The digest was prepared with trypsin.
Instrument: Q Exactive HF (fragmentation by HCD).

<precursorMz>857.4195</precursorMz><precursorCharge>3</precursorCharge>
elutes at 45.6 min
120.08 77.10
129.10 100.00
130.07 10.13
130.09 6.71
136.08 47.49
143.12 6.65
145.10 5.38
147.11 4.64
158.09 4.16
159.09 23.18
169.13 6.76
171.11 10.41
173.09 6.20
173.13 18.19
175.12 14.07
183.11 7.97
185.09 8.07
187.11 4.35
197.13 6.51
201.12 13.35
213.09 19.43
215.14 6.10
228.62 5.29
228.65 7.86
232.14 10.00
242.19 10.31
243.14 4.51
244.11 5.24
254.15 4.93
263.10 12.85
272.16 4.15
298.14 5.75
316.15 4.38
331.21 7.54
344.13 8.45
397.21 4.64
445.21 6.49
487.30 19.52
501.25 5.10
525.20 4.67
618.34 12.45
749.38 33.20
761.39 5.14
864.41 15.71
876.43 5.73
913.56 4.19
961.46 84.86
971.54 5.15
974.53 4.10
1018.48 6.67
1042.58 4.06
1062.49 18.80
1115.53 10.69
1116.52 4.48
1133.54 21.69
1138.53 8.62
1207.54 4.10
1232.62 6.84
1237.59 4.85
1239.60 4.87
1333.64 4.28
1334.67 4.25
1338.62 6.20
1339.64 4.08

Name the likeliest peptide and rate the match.
* IKEGWFDFDVTVATPDMMGVVGR [99%]

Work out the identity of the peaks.
120.08 -> immonium F; 143.12 -> int VA-CO; 145.10 -> int AT-CO; 158.09 -> y1-NH3; 159.09 -> immonium W; 171.11 -> int VA; 173.09 -> int AT; 173.13 -> int VT-CO; 175.12 -> y1; 183.11 -> int VT-H2O; 185.09 -> int PD-CO; 201.12 -> int VT; 213.09 -> int PD; 232.14 -> y2; 242.19 -> b2; 254.15 -> int TVA-H2O; 263.10 -> int FD; 272.16 -> int TVA; 298.14 -> int DVT-H2O; 316.15 -> int DVT; 331.21 -> y3; 344.13 -> int PDM; 487.30 -> y5; 501.25 -> int KEGW; 525.20 -> int FDFD; 618.34 -> y6; 749.38 -> y7; 761.39 -> b6; 864.41 -> y8; 876.43 -> b7; 961.46 -> y9; 1062.49 -> y10; 1115.53 -> y11-H2O; 1116.52 -> y11-NH3; 1133.54 -> y11; 1138.53 -> b9; 1232.62 -> y12; 1237.59 -> b10; 1338.62 -> b11

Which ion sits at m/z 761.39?
Peak at m/z 761.39, assigned b6: the first 6 residues (IKEGWF), charge 1+.

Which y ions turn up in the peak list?
y1, y2, y3, y5, y6, y7, y8, y9, y10, y11 and y12.

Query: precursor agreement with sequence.
We calculate m/z 857.4188, so the error is +0.8 ppm.